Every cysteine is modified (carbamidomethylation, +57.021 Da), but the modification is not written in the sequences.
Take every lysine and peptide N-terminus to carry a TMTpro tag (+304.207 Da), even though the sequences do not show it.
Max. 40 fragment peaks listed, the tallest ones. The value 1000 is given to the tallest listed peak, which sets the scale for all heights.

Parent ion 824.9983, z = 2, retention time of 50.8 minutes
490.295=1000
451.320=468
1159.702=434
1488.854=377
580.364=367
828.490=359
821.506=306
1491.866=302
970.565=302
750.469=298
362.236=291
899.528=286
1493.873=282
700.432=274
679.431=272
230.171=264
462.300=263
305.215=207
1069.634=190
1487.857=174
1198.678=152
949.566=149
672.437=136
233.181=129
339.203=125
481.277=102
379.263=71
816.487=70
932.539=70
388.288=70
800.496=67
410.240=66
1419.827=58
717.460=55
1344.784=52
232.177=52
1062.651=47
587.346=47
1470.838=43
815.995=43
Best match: GQPLQAAVEK
Match probability: 99%
Molecular formula: C61[13C]14H127N15[15N]4O21; Bonds covered: 9 of 9; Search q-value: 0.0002; Source protein: Glutamate-rich protein 5 (ERICH5, Q6P6B1); Taxon: Homo sapiens; Precursor neutral mass: 1647.982 Da
Matched peaks: 451.32 = y(1) | 580.36 = y(2) | 679.43 = y(3) | 750.47 = y(4) | 821.51 = y(5) | 949.57 = y(6) | 1062.65 = y(7) | 1159.70 = y(8) | 362.24 = b(1) | 490.30 = b(2) | 587.35 = b(3) | 700.43 = b(4) | 828.49 = b(5) | 899.53 = b(6) | 970.57 = b(7) | 1069.63 = b(8) | 1198.68 = b(9) | 932.54 = y(6)-NH3 | 462.30 = a(2) | 672.44 = a(4) | 800.50 = a(5) | 816.00 = p-H2O++ | 816.49 = p-NH3++ | 339.20 = internal QPL | 410.24 = internal PLQA | 481.28 = internal PLQAA | 305.22 = cleaved tag

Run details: Cleaved with trypsin. The data were collected using HCD fragmentation.